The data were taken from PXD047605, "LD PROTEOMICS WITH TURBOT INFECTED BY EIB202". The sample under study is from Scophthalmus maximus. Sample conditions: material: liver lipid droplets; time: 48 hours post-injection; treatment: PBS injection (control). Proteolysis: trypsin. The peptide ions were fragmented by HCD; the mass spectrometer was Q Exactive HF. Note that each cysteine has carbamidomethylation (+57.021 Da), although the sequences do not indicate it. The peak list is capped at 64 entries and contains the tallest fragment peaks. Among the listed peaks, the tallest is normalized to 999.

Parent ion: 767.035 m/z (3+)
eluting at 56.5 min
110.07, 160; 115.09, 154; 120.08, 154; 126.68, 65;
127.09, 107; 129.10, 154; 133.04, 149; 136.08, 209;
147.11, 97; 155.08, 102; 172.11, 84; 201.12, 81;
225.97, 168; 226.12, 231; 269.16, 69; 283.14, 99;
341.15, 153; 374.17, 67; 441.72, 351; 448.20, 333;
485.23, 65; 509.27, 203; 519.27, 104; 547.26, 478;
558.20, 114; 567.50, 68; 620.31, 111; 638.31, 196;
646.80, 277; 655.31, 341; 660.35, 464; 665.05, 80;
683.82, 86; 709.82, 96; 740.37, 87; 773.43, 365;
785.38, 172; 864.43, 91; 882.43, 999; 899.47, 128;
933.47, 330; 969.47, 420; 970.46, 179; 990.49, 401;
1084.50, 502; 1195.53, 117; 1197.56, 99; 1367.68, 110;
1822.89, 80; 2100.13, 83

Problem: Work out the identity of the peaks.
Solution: 147.11 y1 +K, 509.27 y5, 638.31 y6 +E, 785.38 y7 +F, 882.43 y8 +P, 441.72 y8++, 969.47 y9 +S, 485.23 y9++, 1084.50 y10 +D, 655.31 y12++ +PQ, 683.82 y13++ +G, 448.20 b3 +YFH, 547.26 b4 +V, 660.35 b5 +I, 773.43 b6 +I, 933.47 b7 +C, 990.49 b8 +G, 129.10 y1-H2O, 620.31 y6-H2O, 864.43 y8-H2O, 1195.53 y11-NH3, 646.80 y12-NH3++, 283.14 a2, 519.27 a4, 127.09 int(GP-CO), 155.08 int(GP), 226.12 int(PQ), 341.15 int(PQD), 374.17 int(PFE), 110.07 immonium H, 120.08 immonium F, 133.04 immonium C(cam), 136.08 immonium Y

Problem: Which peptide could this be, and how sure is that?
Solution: YFHVIICGPQDSPFEGGTFK
Posterior probability: 0.99

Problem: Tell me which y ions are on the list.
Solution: y1, y5, y6, y7, y8, y9, y10, y12 and y13.

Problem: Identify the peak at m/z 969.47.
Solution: The peak at m/z 969.47 is the ion y9, which here means the last 9 residues (SPFEGGTFK), charge 1+.

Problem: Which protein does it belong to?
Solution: diphosphoinositol-polyphosphate diphosphatase (F2P81_007169, A0A6A4TEK4), residues 34 to 53 (shared; other genes: 1).

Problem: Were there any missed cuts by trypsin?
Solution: None present.